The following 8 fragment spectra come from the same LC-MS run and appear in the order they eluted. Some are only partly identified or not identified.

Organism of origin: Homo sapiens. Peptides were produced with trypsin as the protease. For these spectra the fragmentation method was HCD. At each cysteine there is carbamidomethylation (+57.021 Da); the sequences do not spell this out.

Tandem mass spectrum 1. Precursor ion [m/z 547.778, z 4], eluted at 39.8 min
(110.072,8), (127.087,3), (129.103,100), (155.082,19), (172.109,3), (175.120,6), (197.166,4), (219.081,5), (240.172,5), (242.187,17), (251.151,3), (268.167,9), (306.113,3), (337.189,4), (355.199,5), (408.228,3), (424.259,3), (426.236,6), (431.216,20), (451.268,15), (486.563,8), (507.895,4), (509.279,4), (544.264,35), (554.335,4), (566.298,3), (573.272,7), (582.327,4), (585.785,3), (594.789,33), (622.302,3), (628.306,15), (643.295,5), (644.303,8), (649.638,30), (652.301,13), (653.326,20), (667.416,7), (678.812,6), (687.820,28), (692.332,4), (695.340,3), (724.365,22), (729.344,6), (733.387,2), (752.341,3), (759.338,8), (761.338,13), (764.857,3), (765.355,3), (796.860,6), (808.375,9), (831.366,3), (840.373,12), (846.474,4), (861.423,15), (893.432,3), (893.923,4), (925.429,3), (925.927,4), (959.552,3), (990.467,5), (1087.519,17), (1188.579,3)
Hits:
  IKPGISAM(ox)ADTPEHASDYLR	confident
Marked peaks: {"544.26": "y9(2+)", "594.79": "y10(2+)", "649.64": "y18(3+)", "687.82": "y12(2+)", "724.37": "y6", "653.33": "y5", "431.22": "y7(2+)", "155.08": "int. PG", "242.19": "b2", "1087.52": "y9", "861.42": "y7", "451.27": "y3", "761.34": "y13(2+)", "652.30": "y11(2+)", "840.37": "y15(2+)", "268.17": "int. PGI", "808.38": "y15-CH4SO(2+)", "110.07": "H immonium", "667.42": "b7", "573.27": "int. PGISAM(ox)", "175.12": "y1", "796.86": "y14(2+)", "678.81": "y12-H2O(2+)", "729.34": "y13-CH4SO(2+)", "426.24": "int. PGISA", "355.20": "int. PGIS", "643.30": "y11-H2O(2+)", "990.47": "y8", "219.08": "int. AM(ox)", "925.93": "y17(2+) M+1", "692.33": "y19(3+)", "507.90": "y13(3+)", "585.79": "y10-H2O(2+)", "925.43": "y17(2+)", "765.36": "y14-CH4SO(2+) M+1", "764.86": "y14-CH4SO(2+)", "893.43": "y17-CH4SO(2+)", "127.09": "int. PG-CO", "566.30": "y4", "1188.58": "y10", "831.37": "y15-H2O(2+)", "306.11": "int. SAM(ox)"}

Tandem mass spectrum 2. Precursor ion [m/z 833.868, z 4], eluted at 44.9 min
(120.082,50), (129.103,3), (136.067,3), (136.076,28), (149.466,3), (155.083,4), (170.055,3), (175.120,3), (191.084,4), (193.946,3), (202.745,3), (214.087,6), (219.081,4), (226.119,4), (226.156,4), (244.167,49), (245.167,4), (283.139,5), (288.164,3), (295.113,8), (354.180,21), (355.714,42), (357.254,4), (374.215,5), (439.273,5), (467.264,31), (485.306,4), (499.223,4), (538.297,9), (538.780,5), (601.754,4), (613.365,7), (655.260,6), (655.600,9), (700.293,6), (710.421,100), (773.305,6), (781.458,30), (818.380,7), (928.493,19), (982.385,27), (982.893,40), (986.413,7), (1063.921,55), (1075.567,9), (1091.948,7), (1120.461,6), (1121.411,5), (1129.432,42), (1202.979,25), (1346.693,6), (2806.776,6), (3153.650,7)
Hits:
  APDTNKEDDSKDNDSESDYMFM(ox)APGAGAIPK	probable
Marked peaks: {"710.42": "y8", "1063.92": "b19(2+)", "120.08": "F immonium", "244.17": "y2", "1129.43": "b20(2+)", "355.71": "y8(2+)", "982.89": "b18(2+) M+1", "467.26": "int. PGAGAI", "781.46": "y9", "136.08": "Y immonium", "982.39": "b18(2+)", "1202.98": "b21(2+)", "354.18": "int. PGAGA", "928.49": "y10", "655.60": "b18(3+) M+1", "1075.57": "y11", "295.11": "int. YM", "613.37": "y7", "986.41": "b9", "773.31": "b14(2+)", "655.26": "b18(3+)", "283.14": "int. PGAG", "485.31": "y5", "357.25": "y3", "155.08": "int. PG", "191.08": "int. M(ox)A-CO", "226.16": "y2-H2O", "219.08": "int. M(ox)A", "226.12": "int. APG", "499.22": "b5", "129.10": "y1-H2O"}

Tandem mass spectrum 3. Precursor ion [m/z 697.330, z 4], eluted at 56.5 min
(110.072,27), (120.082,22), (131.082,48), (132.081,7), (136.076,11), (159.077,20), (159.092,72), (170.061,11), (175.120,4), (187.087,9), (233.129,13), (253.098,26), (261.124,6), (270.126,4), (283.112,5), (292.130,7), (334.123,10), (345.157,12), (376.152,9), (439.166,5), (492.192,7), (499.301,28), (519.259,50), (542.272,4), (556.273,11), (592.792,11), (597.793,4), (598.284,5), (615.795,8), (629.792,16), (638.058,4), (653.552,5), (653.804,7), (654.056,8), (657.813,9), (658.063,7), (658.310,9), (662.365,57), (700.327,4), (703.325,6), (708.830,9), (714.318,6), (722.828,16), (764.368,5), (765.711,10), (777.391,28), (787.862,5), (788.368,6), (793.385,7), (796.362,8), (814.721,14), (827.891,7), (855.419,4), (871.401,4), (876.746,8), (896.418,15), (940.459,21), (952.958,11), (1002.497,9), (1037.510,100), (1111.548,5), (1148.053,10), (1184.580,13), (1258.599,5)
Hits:
  SAWM(ox)YQVLHEGFHFPYDYPNLR	confident
Marked peaks: {"1037.51": "y8", "159.09": "W immonium", "662.37": "y5", "519.26": "y8(2+)", "131.08": "a2", "777.39": "y6", "499.30": "y4", "110.07": "H immonium", "120.08": "F immonium", "940.46": "y7", "159.08": "b2", "896.42": "y14(2+)", "814.72": "y19(3+)", "1184.58": "y9", "233.13": "int. PY-CO", "345.16": "b3", "592.79": "y9(2+)", "952.96": "y15(2+)", "136.08": "Y immonium", "334.12": "int. WM(ox)", "765.71": "y18(3+)", "1148.05": "y18(2+)", "1002.50": "y16(2+)", "658.31": "y20(4+) M+2", "376.15": "int. PYD", "657.81": "y20(4+)", "876.75": "y20(3+)", "492.19": "b4", "827.89": "y13(2+)", "292.13": "int. YQ", "658.06": "y20(4+) M+1", "261.12": "int. PY", "439.17": "int. M(ox)YQ", "175.12": "y1", "871.40": "b21(3+)"}

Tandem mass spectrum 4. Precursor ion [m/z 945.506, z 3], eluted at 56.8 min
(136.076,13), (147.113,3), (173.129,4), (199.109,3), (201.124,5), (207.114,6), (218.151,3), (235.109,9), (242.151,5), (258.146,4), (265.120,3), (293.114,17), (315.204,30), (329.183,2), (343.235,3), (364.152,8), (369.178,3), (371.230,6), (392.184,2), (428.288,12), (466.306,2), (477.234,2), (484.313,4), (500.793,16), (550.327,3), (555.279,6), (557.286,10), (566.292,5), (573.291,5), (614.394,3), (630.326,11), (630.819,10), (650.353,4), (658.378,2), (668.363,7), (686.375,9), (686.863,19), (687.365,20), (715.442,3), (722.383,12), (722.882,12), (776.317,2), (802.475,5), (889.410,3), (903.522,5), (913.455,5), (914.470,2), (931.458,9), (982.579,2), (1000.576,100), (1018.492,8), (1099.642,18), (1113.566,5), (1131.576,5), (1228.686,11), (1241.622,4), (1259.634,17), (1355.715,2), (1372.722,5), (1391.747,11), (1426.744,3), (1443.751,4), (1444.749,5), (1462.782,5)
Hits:
  TVGILDM(ox)GGASLQIAYEVPTSTSVLPAK	confident
Marked peaks: {"1000.58": "y10", "315.20": "y3", "687.37": "y13-H2O(2+)", "1099.64": "y11", "1259.63": "b13", "293.11": "int. YE", "500.79": "y10(2+)", "136.08": "Y immonium", "428.29": "y4", "1228.69": "y12", "1391.75": "y13", "931.46": "b10", "235.11": "int. AY", "1018.49": "b11", "364.15": "int. AYE", "207.11": "int. AY-CO", "371.23": "b4", "242.15": "int. LQ", "573.29": "int. PTSTSV", "1113.57": "b12-H2O", "802.48": "y8", "201.12": "b2", "1462.78": "y14", "1372.72": "b14", "1131.58": "b12", "903.52": "y9", "1444.75": "b15 M+1", "913.46": "b10-H2O", "1241.62": "b13-H2O", "258.15": "b3", "173.13": "a2", "484.31": "b5", "1443.75": "b15", "343.24": "a4", "199.11": "int. PT", "614.39": "y6", "550.33": "y11(2+)", "715.44": "y7", "147.11": "y1", "1426.74": "b15-NH3", "265.12": "int. YE-CO", "218.15": "y2", "477.23": "int. IAYE", "392.18": "int. YEV", "329.18": "int. SLQ", "466.31": "b5-H2O"}

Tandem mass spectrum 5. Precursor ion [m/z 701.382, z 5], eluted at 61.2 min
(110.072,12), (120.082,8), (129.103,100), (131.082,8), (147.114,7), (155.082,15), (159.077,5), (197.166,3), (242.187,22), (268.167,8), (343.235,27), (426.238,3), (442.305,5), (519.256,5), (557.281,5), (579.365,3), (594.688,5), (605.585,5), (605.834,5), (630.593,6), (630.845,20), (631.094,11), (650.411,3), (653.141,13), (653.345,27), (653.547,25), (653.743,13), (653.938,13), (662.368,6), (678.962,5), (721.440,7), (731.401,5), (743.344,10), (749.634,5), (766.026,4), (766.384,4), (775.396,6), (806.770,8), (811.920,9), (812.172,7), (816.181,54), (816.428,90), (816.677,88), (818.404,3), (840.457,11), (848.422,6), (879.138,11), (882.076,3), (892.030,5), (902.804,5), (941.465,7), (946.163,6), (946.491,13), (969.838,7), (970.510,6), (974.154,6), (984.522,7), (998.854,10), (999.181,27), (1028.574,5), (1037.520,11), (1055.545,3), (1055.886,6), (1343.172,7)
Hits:
  IKPGISAMADTPEHASDYLRPLLSFAAAHVPVK	probable
Marked peaks: {"129.10": "y1-H2O", "343.24": "y3", "653.35": "y31(5+) M+1", "999.18": "y28(3+) M+1", "653.55": "y31(5+) M+2", "242.19": "b2", "946.49": "y26(3+) M+1", "653.14": "y31(5+)", "653.74": "y31(5+) M+3", "110.07": "H immonium", "840.46": "y23(3+)", "998.85": "y28(3+)", "120.08": "F immonium", "806.77": "y22(3+)", "984.52": "b10", "969.84": "y27(3+)", "147.11": "y1", "721.44": "y7", "946.16": "y26(3+)", "1055.89": "y30(3+) M+1", "731.40": "y20(3+)", "442.31": "y4", "594.69": "y16(3+)", "579.37": "y5", "650.41": "y6", "1055.55": "y30(3+)"}

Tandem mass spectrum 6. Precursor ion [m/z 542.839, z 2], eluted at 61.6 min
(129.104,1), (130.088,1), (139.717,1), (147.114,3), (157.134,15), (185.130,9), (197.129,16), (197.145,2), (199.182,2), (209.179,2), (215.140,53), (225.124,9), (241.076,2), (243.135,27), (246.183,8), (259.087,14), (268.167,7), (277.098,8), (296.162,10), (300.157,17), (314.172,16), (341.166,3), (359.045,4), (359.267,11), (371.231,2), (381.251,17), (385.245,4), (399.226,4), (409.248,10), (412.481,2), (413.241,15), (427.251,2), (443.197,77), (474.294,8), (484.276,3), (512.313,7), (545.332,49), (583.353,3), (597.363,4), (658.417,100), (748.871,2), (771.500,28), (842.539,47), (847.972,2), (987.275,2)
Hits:
  Q(deam)LAILADLVK	confident
Marked peaks: {"658.42": "y6", "215.14": "a2", "545.33": "y5", "842.54": "y8", "771.50": "y7", "243.14": "b2", "300.16": "int. LAD", "314.17": "b3", "413.24": "int. ILAD", "157.13": "int. LA-CO", "359.27": "y3", "409.25": "b4-H2O", "296.16": "b3-H2O", "185.13": "int. LA", "225.12": "b2-H2O", "474.29": "y4", "246.18": "y2", "399.23": "int. ADLV", "147.11": "y1", "129.10": "y1-H2O", "130.09": "y1-NH3"}

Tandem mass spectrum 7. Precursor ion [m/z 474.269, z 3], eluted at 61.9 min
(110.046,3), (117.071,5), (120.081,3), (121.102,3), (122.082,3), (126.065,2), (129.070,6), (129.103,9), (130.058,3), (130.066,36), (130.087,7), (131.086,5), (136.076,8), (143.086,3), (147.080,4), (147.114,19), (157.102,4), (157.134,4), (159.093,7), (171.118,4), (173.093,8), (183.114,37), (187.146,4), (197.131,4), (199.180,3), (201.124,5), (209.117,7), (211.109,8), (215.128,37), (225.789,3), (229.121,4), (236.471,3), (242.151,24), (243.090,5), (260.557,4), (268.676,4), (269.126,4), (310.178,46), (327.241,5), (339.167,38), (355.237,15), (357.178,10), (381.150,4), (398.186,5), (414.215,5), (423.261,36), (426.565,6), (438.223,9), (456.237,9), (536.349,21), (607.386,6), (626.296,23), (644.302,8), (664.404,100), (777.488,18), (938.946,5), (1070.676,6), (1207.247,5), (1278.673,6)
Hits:
  EVQWTLGAILYK	confident
Marked peaks: {"664.40": "y6", "310.18": "y2", "339.17": "b3-H2O", "423.26": "y3", "242.15": "int. LGA", "626.30": "b5-H2O", "536.35": "y4", "147.11": "y1", "777.49": "y7", "355.24": "int. LGAI", "357.18": "b3", "129.10": "y1-H2O", "644.30": "b5", "211.11": "b2-H2O", "136.08": "Y immonium", "130.09": "y1-NH3", "159.09": "W immonium", "607.39": "y5", "201.12": "a2", "414.22": "int. VQW", "229.12": "b2", "268.68": "y4(2+)", "147.08": "y2-NH3(2+)"}

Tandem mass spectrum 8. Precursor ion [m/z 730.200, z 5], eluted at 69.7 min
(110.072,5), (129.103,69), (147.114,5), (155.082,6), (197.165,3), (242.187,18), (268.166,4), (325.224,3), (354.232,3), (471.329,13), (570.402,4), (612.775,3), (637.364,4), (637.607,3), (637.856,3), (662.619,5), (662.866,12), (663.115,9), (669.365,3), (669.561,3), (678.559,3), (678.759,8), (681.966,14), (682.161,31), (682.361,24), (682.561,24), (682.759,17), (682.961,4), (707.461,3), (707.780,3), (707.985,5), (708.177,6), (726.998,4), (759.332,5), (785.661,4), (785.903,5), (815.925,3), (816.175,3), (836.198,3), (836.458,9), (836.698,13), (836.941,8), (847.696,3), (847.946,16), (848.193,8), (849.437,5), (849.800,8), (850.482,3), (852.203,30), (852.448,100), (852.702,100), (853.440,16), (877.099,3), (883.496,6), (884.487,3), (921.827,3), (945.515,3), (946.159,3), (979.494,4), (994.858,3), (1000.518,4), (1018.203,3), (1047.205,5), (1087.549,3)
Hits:
  IKPGISAM(ox)ADTPEHASDYLRPLLSFAAAHVPVKK	possible
Marked peaks: {"129.10": "y1-H2O", "682.16": "y32(5+) M+1", "682.56": "y32(5+) M+3", "682.36": "y32(5+) M+2", "242.19": "b2", "681.97": "y32(5+)", "471.33": "y4", "110.07": "H immonium", "147.11": "y1", "570.40": "y5", "1000.52": "b10", "707.46": "y6", "354.23": "y6(2+)"}